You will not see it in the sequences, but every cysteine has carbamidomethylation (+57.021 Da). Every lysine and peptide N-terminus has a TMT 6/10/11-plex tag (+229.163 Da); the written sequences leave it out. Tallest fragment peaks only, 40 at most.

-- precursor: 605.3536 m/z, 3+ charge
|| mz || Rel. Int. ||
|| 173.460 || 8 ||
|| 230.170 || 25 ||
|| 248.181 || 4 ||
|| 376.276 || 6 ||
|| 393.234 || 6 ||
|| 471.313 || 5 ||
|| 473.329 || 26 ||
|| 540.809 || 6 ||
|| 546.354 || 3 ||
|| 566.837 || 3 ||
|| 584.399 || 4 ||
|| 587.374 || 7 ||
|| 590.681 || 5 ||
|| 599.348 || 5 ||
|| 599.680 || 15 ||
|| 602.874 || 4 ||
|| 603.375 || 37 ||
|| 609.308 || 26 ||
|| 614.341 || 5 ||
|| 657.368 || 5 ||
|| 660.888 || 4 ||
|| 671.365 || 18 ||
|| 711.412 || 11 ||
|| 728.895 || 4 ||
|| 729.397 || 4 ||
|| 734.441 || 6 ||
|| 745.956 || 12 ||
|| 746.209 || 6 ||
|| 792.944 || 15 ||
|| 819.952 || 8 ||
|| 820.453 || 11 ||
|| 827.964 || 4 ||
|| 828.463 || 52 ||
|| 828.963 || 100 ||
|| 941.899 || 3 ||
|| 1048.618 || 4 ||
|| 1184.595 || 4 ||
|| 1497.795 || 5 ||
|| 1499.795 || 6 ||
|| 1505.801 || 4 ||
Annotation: {"376.276": "y(1) +K", "473.329": "y(2) +P", "587.374": "y(3) +N", "734.441": "y(4) +F", "546.354": "y(5)^2 +K", "603.375": "y(6)^2 +N", "660.888": "y(7)^2 +D", "711.412": "y(8)^2 +T", "393.234": "b(1) +Y", "609.308": "b(3) +TD", "540.809": "b(5)^2 +NK", "614.341": "b(6)^2 +F", "671.365": "b(7)^2 +N", "599.348": "precursor-H2O^3", "599.680": "precursor-NH3^3", "230.170": "intact tag"}
Sequence: YTDNKFNPK
P(correct): 99%
Alternative assignments: none in contention
Modified residues: only the fixed ones | Molecular formula: C75[13C]12H135N16[15N]3O22 | Theoretical neutral mass: 1813.0343 Da | Explained intensity: 43% | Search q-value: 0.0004 | Neutral mass: 1813.039 Da | Order not shown by the fragments: none

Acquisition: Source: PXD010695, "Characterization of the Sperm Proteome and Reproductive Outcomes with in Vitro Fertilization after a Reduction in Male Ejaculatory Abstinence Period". Sample origin: Homo sapiens. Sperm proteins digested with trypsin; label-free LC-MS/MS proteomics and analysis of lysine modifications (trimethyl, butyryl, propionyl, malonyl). The sample: material: sperm from semen; clinical group: normal. Proteolysis was carried out with trypsin. Spectra were acquired by HCD fragmentation; the instrument was Orbitrap Fusion.